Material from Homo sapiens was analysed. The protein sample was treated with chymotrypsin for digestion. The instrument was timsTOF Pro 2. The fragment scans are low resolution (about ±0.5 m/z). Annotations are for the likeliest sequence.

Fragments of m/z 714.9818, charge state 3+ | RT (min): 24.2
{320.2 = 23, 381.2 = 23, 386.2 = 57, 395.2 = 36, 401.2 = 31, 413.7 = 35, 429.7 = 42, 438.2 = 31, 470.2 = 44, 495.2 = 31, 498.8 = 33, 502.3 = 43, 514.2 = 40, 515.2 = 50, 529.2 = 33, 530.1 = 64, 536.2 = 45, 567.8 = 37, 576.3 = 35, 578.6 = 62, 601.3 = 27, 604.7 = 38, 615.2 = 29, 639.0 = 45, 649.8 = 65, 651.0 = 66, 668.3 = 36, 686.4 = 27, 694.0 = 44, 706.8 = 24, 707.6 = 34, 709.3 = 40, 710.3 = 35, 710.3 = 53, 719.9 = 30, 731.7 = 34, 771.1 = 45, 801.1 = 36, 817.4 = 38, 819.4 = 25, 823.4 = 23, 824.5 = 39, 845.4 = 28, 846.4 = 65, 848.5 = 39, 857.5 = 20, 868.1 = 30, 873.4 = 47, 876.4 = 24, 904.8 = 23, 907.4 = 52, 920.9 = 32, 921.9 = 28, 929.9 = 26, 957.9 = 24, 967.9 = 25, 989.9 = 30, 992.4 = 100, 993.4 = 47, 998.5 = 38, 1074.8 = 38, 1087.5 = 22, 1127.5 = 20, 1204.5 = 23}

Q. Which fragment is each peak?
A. 668.3 y5 | 576.3 y10^2 | 649.8 y11^2 | 515.2 y13^3 | 401.2 b3 | 601.3 b5 | 845.4 b7 | 992.4 b8 | 1204.5 b10 | 920.9 b16^2 or y16^2 | 709.3 precursor-18^3 | 993.4 b8 isotope

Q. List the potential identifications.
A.
#1 RFPAEDEFPDLSAHNNHM(ox) (85%)
#2 RFPAEDEFPDLSAH(ox)NNHM (10%)
The fragments leave the site open.